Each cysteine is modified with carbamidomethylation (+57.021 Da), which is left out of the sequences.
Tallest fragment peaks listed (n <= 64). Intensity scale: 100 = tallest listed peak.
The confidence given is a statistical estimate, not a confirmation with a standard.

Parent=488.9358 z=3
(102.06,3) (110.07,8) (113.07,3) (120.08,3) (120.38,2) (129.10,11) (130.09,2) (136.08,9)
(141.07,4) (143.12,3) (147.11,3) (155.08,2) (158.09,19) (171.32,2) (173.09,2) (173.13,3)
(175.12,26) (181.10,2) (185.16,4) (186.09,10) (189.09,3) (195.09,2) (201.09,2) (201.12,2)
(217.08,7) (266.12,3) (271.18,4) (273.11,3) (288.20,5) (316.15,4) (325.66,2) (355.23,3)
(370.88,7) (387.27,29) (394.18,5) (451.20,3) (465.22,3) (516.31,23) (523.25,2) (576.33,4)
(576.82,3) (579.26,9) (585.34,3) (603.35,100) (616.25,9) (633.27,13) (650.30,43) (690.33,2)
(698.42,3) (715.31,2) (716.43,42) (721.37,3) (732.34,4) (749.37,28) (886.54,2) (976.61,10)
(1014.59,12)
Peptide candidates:
1. NAAGHGAAVLSEVLR (0.99)
Elemental formula: C62H105N21O20
Calculated monoisotopic mass: 1463.7845 Da
Mass error: +0.7 ppm
Intensity explained: 80%
Bonds covered: 11 of 14
Precursor neutral mass: 1463.786 Da
Order not fixed by the main ion series: N1-A2, A3-G4, G6-A7
Peak annotations: y5+ 603.35, b8+ 650.30, y6+ 716.43, y3+ 387.27, b9+ 749.37, y1+ 175.12, y4+ 516.31, a2+ 158.09, b8-NH3+ 633.27, y10+ 1014.59, b2+ 186.09, b7+ 579.26, imm(H) 110.07, int SE 217.08, y2+ 288.20, b9-NH3+ 732.34, int SEV 316.15, y2-NH3+ 271.18, y11++ 576.33, imm(E) 102.06, int AGH 266.12, b5+ 451.20, y5-H2O+ 585.34, int SE-CO 189.09, y6-H2O+ 698.42, a9+ 721.37, int LS-CO 173.13, int LS 201.12, y8+ 886.54, int GH 195.09, b8++ 325.66

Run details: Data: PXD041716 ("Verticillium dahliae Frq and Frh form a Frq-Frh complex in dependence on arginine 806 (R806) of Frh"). The sample under study is from Verticillium dahliae JR2. Experimental condition: strain: JR2; material: mycelium; medium: simulated xylem medium; time: 2 days; extract: GFP pull-down eluate. The digestion used trypsin. MS used: Q Exactive HF. Multiply charged fragments may be listed at their singly charged m/z, since the data were charge-deconvoluted.